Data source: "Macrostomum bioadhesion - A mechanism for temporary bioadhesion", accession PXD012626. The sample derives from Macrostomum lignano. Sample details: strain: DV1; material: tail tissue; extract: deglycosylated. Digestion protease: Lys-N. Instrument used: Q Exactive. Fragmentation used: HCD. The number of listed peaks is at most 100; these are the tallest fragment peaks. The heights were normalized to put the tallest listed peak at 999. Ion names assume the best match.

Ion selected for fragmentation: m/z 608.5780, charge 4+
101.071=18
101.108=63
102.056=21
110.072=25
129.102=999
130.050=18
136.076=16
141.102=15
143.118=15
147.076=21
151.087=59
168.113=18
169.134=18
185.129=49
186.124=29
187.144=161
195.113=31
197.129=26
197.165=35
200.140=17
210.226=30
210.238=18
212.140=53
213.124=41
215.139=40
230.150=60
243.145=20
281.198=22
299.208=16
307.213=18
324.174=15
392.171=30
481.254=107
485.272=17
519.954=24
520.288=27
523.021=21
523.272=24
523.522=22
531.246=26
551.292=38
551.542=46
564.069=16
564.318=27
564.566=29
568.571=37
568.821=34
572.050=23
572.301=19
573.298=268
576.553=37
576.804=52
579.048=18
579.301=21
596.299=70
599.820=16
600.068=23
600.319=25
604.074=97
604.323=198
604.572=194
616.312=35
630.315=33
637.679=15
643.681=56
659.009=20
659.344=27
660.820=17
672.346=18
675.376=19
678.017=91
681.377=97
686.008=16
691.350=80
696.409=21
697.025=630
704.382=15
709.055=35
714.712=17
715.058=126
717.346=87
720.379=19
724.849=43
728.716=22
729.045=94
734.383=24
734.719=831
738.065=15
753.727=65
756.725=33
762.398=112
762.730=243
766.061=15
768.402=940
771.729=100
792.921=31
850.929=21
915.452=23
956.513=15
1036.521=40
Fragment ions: 392.17 y3, 324.17 y5(2+), 481.25 y8(2+), 596.30 y10(2+), 660.82 y11(2+), 724.85 y12(2+), 573.30 y14(3+), 616.31 y15(3+), 659.01 y16(3+), 678.02 y17(3+), 697.03 y18(3+), 523.02 y18(4+), 734.72 y19(3+), 551.29 y19(4+), 768.40 y20(3+), 576.55 y20(4+), 230.15 b2, 792.92 b14(2+), 531.25 y4-NH3, 630.32 y5-NH3, 717.35 y6-NH3, 850.93 y14-NH3(2+), 915.45 y15-NH3(2+), 1036.52 y18-NH3(2+), 212.14 b2-H2O, 213.12 b2-NH3, 696.41 b7-H2O, 101.11 a1, 604.07 precursor-H2O(4+), 604.32 precursor-NH3(4+), 186.12 GK internal, 187.14 TL-CO internal, 197.13 TL-H2O internal, 215.14 TL internal, 243.15 GGK internal, 101.07 imm Q, 102.06 imm E, 523.27 y18(4+) 13C, 523.52 y18(4+) 13C2, 551.54 y19(4+) 13C, 576.80 y20(4+) 13C, 604.57 precursor-NH3(4+) 13C, 659.34 y16(3+) 13C
Proposed sequence: KTLGGKEIRQETENISVRGRC[Carbamidomethyl]
ID confidence: 0.99
Lower-ranked matches: -
Mods: carbamidomethylation on C21; Molecular formula: C99H175N35O34S; Error: +2.8 ppm; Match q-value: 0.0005; Neutral mass: 2430.283 Da; Stretches of unproven order: I8-R9, T12-E13, I15-S16, V17-R18, G19-C21